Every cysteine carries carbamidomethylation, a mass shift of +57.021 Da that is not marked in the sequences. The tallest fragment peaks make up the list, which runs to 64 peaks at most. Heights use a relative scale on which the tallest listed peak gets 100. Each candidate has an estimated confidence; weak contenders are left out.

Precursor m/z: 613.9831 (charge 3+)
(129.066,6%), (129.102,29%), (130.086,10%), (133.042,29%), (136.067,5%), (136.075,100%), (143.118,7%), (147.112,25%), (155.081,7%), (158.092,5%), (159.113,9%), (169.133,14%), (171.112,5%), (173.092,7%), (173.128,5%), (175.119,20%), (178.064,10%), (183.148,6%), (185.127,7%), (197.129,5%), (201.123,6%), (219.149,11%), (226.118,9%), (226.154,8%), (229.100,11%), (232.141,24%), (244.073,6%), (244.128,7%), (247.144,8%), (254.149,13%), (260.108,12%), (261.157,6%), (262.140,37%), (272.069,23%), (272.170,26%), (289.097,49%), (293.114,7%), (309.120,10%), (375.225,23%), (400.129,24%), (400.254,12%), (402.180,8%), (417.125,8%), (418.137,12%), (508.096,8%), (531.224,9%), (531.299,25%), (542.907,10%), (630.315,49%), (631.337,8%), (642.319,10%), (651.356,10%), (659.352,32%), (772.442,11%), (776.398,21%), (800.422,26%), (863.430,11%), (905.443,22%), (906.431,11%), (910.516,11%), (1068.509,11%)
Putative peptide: KVTAMQLYECQLIDK (99%)
Molecular formula: C80H134N20O25S2 | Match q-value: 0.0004 | Source protein: Desmoplakin (DSP, P15924) | Observed mass: 1838.927 Da | Order taken from the database: K1-A4, C10-L12
Fragment annotation:
129.10 → y1-H2O
130.09 → y1-NH3
133.04 → imm(C(cam))
136.08 → imm(Y)
147.11 → y1
244.13 → y2-H2O
262.14 → y2
375.23 → y3
400.13 → ECQ-H2O internal
400.25 → b4
402.18 → CQL internal
418.14 → ECQ internal
531.22 → ECQL internal
531.30 → b5
642.32 → b6-NH3
659.35 → b6
772.44 → b7
776.40 → y6
905.44 → y7
1068.51 → y8

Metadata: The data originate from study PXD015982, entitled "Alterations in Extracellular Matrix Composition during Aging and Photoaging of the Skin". Sample source (organism): Homo sapiens. Sample details: material: skin, inner arm (sun-protected). The proteins underwent trypsin digestion. Data acquired on LTQ Orbitrap Velos.